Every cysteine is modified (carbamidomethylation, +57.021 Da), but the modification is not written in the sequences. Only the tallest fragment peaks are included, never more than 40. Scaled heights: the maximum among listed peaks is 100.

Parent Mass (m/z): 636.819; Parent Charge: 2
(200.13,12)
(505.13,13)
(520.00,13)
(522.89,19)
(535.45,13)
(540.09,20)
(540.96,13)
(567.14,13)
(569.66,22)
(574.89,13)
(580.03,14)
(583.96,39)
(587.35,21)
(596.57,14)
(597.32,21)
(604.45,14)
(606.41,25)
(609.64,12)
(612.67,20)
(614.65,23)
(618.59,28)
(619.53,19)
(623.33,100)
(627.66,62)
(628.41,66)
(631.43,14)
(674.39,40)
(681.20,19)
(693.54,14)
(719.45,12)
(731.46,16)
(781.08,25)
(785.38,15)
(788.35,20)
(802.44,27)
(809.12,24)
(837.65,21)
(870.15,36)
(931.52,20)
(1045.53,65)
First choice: QVNEQSNNIAR
Reliability: 0.99
Modified residues: none; Calculated monoisotopic mass: 1271.6218 Da; Explained intensity: 26%; Stretches of unproven order: Q1-V2, N7-R11
Annotation:
200.13	a2+
587.35	y5+
627.66	precursor-H2O++
674.39	y6+
785.38	y7-NH3+
802.44	y7+
931.52	y8+
1045.53	y9+

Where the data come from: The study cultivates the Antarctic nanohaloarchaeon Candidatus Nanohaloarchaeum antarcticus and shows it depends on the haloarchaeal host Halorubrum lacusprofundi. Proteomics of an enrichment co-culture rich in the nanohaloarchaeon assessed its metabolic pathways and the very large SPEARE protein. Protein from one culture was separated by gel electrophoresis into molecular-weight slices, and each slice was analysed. The sample: run type: fraction series; organism: Candidatus Nanohaloarchaeum antarcticus with Halorubrum lacusprofundi (enrichment co-culture); material: cells (whole cell protein extract); extract: SDS-PAGE gel slice, in-gel trypsin digest; fraction: gel slice below 52 kDa. The digestion used trypsin. The mass spectrometer was Orbitrap Fusion Lumos. Fragments were measured at unit resolution, so match them within 0.5 m/z.